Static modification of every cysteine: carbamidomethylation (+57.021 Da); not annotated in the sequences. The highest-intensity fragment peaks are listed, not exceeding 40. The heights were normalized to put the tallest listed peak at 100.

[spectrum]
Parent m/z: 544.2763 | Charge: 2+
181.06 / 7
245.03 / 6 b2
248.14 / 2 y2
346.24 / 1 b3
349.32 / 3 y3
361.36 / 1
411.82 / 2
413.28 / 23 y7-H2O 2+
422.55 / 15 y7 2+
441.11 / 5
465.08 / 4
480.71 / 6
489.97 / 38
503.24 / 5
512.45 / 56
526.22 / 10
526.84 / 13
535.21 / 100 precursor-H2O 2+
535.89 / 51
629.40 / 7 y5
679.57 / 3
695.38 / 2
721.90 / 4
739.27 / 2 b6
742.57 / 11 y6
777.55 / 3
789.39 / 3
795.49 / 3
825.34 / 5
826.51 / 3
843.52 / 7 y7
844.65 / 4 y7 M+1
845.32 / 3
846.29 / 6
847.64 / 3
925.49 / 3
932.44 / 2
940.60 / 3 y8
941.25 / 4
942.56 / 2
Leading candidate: M[Oxidation]PTLE[Methyl]HTTK, probable, 85%
PTMs: oxidation on M1 and methylation on E5
Theoretical neutral mass: 1086.5379 Da
Error: +0.1 ppm
Intensity explained: 43%
Bond coverage: 6 of 8
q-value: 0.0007
Stretches of unproven order: E5-H6, T8-K9

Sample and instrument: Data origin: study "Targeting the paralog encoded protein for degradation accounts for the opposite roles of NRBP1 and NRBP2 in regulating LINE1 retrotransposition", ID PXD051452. Sample source (organism): Homo sapiens. Recorded for this sample: strain: MCF-7; material: cells; extract: immunoprecipitate, in-gel trypsin digest. The proteins underwent trypsin digestion. MS2 resolution: low (0.5 m/z tolerance).